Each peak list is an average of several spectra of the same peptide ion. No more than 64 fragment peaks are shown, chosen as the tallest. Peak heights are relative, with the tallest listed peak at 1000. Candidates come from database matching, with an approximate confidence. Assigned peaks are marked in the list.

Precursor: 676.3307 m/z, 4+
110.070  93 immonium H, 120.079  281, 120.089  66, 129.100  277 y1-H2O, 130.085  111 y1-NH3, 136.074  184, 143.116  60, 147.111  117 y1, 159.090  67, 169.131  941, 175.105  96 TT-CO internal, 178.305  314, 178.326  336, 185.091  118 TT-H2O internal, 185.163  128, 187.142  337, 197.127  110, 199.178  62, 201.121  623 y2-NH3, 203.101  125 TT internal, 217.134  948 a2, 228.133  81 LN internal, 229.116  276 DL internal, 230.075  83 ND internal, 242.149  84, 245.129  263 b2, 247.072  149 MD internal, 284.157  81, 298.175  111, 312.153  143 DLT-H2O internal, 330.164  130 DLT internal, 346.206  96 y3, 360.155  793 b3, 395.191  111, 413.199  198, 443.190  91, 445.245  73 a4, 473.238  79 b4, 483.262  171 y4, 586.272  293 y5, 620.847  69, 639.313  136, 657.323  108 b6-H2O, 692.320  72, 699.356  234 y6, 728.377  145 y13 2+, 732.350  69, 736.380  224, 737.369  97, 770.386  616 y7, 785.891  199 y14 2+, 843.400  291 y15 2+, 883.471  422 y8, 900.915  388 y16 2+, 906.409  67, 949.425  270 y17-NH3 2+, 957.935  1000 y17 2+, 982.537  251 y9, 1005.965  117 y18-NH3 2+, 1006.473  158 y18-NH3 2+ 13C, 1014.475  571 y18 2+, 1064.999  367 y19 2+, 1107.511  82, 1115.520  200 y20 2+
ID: LMDLTTLNDDDTDEKVIALCHQAK
Confidence: 99%
PTMs: none
Monoisotopic mass: 2701.2939 Da
Matched intensity: 71%
Bond coverage: 18 of 23

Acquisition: This one is from Escherichia coli. Ions fragmented via HCD.